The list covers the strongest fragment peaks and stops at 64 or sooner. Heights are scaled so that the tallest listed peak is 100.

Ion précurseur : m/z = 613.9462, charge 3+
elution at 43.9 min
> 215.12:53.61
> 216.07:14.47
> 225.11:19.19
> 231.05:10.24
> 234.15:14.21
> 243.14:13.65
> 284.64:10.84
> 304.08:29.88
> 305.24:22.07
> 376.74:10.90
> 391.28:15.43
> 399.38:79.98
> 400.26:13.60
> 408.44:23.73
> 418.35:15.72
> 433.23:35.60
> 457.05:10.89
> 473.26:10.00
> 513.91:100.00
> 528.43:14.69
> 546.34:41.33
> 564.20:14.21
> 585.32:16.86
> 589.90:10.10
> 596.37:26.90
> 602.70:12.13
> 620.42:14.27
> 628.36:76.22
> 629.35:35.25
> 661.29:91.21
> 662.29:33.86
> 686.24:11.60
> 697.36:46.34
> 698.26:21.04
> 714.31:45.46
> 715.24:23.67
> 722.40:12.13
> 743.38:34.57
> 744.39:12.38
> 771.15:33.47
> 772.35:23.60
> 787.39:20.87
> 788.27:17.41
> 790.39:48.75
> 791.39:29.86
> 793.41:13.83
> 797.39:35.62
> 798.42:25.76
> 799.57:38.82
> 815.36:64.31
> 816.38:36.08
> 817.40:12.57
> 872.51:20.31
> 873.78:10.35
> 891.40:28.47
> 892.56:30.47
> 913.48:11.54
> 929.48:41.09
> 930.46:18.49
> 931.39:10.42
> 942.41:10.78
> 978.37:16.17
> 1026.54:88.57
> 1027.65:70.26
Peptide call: ELGGKDDFSTEDLEER
Confidence: 0.99
Modifications: none
Chemical formula: C76H118N20O33
Bond coverage: 9 of 15
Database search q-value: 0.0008
Order not fixed by the main ion series: E1-L2, G4-F8, E15-R16
Assigned peaks: [(215.12, "a2+"), (225.11, "b2-H2O+"), (243.14, "b2+"), (304.08, "y2+"), (433.23, "y3+"), (546.34, "y4+"), (661.29, "y5+"), (662.29, "y5+ iso1"), (697.36, "b7-H2O+"), (698.26, "b7-H2O+ iso1"), (771.15, "y13++"), (790.39, "y6+"), (791.39, "y6+ iso1"), (799.57, "y14++"), (891.40, "y7+"), (978.37, "y8+")]

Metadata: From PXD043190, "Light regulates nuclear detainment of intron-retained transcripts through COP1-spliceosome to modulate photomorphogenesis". The specimen is from Arabidopsis thaliana. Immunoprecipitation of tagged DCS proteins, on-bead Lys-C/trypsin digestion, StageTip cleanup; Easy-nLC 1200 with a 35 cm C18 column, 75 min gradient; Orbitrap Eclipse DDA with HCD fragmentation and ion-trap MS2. Sample details: genotype: DCS5 overexpression (YFP tag); treatment: immunoprecipitation bait DCS5 (YFP tag). Proteins were cut into peptides with trypsin. For these spectra the fragmentation method was HCD. Fragments were measured at unit resolution, so match them within 0.5 m/z.